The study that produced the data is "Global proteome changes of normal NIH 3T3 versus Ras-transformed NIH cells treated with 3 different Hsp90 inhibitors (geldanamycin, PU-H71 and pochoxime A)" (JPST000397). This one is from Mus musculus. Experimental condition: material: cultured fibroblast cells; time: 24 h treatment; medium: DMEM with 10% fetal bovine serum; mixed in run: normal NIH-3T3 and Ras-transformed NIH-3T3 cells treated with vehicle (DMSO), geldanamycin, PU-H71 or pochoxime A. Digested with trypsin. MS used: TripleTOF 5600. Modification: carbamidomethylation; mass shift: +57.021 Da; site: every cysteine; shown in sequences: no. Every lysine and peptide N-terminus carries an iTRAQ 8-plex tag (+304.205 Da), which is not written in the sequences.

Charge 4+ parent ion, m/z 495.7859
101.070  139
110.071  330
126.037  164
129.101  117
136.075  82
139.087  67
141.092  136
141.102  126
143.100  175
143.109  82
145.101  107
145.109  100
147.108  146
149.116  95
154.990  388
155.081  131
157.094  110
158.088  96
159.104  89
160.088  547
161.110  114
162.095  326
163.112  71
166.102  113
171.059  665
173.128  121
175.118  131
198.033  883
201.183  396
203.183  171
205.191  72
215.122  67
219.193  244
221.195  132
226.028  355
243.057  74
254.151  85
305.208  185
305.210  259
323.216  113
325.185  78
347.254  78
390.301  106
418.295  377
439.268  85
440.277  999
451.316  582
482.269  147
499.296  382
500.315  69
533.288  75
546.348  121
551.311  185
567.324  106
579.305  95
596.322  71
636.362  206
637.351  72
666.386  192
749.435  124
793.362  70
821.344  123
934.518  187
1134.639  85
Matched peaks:
- 175.118: y1 +R
- 499.296: y5
- 636.362: y6 +H
- 749.435: y7 +L
- 934.518: y9 +NA
- 1134.639: y11 +TV
- 418.295: b1 +L
- 546.348: b2 +Q
- 482.269: y5-NH3
- 637.351: y13-NH3++
- 390.301: a1
- 101.070: Imm-Q
- 110.071: Imm-H
- 305.210: tag ion
Shortlist:
1) LQGSGVTVNALHPGVAR [secure]
Error: -3.7 ppm
Matched intensity: 21%
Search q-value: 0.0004
Taxon: Mus musculus